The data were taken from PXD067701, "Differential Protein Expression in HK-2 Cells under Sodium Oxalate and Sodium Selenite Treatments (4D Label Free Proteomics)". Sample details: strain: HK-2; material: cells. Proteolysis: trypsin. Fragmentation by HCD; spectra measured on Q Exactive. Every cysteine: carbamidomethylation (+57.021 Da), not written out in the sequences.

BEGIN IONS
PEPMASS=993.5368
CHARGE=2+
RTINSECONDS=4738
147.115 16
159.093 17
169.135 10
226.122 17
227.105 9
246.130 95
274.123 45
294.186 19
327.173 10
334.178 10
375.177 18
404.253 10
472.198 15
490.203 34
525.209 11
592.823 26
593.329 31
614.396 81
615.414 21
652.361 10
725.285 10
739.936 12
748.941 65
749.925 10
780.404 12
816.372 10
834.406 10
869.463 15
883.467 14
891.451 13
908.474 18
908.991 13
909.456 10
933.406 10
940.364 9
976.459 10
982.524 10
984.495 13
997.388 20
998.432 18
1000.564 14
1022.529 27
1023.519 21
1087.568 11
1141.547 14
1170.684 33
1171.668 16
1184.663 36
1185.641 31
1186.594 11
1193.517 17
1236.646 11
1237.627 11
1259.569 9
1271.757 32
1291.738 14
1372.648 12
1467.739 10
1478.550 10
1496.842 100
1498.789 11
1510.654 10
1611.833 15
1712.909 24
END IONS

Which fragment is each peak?
147.12 -> y1+ +K | 404.25 -> y3+ +KE | 614.40 -> y5+ +PL | 1170.68 -> y10+ | 1271.76 -> y11+ +T | 1496.84 -> y13+ +PQ | 748.94 -> y13++ | 1712.91 -> y15+ +TD | 274.12 -> b2+ +CI | 375.18 -> b3+ +T | 490.20 -> b4+ +D | 816.37 -> b7+ +PQT | 1259.57 -> b11+ | 1372.65 -> b12+ +L | 739.94 -> y13-H2O++ | 472.20 -> b4-H2O+ | 246.13 -> a2+ | 226.12 -> int(PQ)

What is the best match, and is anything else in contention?
CITDPQTGLCLLPLKEK
Probability correct: 99%
Lower-ranked matches: none found

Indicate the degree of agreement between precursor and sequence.
By calculation the m/z is 993.5236, which means an error of +13.3 ppm.